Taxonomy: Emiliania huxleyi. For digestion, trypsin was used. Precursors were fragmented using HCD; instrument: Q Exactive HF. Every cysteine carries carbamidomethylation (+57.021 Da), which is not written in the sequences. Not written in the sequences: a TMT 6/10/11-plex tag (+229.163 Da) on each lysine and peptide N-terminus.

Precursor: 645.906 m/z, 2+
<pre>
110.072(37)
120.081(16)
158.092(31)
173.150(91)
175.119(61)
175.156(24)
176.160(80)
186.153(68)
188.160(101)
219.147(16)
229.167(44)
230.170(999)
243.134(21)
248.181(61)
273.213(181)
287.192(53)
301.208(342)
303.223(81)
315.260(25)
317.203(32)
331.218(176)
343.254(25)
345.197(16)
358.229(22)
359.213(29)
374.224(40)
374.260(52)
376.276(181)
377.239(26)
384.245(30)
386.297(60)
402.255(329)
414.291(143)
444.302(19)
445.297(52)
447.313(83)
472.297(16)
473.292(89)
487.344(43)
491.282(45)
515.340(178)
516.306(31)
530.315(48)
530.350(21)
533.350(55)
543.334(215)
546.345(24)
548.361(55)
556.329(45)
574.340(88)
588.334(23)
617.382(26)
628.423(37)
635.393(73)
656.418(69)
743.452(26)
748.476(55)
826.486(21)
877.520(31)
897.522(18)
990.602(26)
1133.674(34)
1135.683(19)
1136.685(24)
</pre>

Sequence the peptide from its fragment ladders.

The precursor m/z of 645.906 at charge 2+ translates to a neutral mass of 1289.797 Da.

Here is the y series, read from the C-terminus and starting from water plus a proton (19.018):
y1 376.276: +357.258 = K(+229.16)
y2 447.313: +71.037 = A
y3 548.361: +101.048 = T
y4 635.393: +87.032 = S
y5 748.476: +113.083 = L/I
y6 877.520: +129.044 = E
y7 990.602: +113.082 = L/I
MH+ - last y ion: 300.20 = A with the terminal +229.16

b ions, from the N-terminus, starting at a proton (1.007):
b1 301.208: +300.201 = A with the terminal +229.16
b2 414.291: +113.083 = L/I
b3 543.334: +129.043 = E
b4 656.418: +113.084 = L/I
b5 743.452: +87.034 = S
Going from the last b ion to the whole peptide (MH+ minus water): 529.34 = a stretch that the mass alone does not identify

AIELSTAK is the matched peptide, and its calculated mass is 1289.796 Da. Caveat: nothing in these steps tells L from I.

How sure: confident, 99%
Fragment assignments: tag ion (230.170) | a1+ (273.213) | b1+ (301.208) | y1+ (376.276) | a2+ (386.297) | b2+ (414.291) | y2+ (447.313) | a3+ (515.340) | y3-H2O+ (530.350) | b3+ (543.334) | y3+ (548.361) | y4-H2O+ (617.382) | a4+ (628.423) | y4+ (635.393) | b4+ (656.418) | b5+ (743.452) | y5+ (748.476) | b6-H2O+ (826.486) | y6+ (877.520) | b7-H2O+ (897.522) | y7+ (990.602)